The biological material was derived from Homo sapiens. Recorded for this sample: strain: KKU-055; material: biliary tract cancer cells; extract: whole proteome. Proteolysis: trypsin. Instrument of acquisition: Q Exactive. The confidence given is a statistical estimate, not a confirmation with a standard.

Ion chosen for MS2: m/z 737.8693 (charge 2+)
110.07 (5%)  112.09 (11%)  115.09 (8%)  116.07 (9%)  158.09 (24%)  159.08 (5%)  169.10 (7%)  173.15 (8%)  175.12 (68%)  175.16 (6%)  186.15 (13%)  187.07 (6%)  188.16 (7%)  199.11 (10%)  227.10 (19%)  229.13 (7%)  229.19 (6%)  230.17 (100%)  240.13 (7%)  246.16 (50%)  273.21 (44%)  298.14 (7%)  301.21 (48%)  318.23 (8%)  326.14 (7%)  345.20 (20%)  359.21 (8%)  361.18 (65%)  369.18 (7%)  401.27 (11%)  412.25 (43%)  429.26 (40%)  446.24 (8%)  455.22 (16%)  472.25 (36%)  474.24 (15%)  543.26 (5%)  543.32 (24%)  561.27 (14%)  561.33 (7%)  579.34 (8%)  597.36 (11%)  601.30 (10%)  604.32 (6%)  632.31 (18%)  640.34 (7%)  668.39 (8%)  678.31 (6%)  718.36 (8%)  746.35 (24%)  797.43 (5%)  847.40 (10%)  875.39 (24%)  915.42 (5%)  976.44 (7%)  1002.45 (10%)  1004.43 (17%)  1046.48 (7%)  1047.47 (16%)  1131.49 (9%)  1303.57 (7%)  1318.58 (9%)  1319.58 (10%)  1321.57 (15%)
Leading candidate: (+229.16)-AQPAAETTDGER
Confidence: almost certain, 99%
Formula: C57[13C]4H100N17[15N]O24 | Calculated mass: 1473.7262 Da | Mass error: -1.5 ppm | Matched intensity: 44% | Bond coverage: 7 of 11 | From protein: Unconventional myosin-IXb (MYO9B, Q13459) | Species: Homo sapiens | Stretches of unproven order: P3-A4, T7-D9, G10-E11
Matched peaks: 112.09 is immonium R-NH3 | 158.09 is y1-NH3 | 175.12 is y1 | 230.17 is tag ion | 240.13 is int(PAA) | 273.21 is a1 | 301.21 is b1 | 361.18 is y3 | 369.18 is int(PAAE) | 401.27 is a2 | 429.26 is b2 | 579.34 is b4-H2O | 597.36 is b4 | 668.39 is b5 | 678.31 is y6 | 797.43 is b6 | 1046.48 is y10